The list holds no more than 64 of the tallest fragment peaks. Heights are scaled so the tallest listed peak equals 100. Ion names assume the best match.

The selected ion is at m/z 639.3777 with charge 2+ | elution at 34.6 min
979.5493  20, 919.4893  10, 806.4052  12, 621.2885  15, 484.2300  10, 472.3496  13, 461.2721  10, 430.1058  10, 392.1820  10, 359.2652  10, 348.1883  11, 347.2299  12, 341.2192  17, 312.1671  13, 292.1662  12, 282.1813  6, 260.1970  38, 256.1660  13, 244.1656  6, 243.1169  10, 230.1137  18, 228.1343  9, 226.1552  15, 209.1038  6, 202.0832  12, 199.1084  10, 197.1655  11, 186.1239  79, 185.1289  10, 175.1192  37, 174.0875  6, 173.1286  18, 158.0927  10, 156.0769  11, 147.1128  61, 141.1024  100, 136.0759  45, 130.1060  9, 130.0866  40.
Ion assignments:
186.1239: b1
147.1128: y1
136.0759: Y immonium
130.0866: y1-NH3
260.1970: y2
979.5493: y8
230.1137: int(TQ)
472.3496: y4
806.4052: b6
392.1820: int(YDL)
919.4893: b7
359.2652: y3
282.1813: b2-NH3
Plausible peptides:
1) (cam)-KLTQYDLVIK (0.75)
2) K(cam)LTQYDLVIK (0.15)
These differ only in where the modification sits.
From protein: Inter-alpha-trypsin inhibitor heavy chain H1 (ITIH1, A0A9L0S1S1)
Organism: Equus caballus
Precursor neutral mass: 1276.741 Da

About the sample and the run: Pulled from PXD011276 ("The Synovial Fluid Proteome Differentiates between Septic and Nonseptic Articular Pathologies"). The sample originates from Equus caballus. The sample: material: synovial fluid; health: healthy; collection: post mortem, abattoir; extract: ProteoMiner low-abundance protein enrichment, on-bead tryptic digest. Digestion enzyme: trypsin. Data acquired on Q Exactive.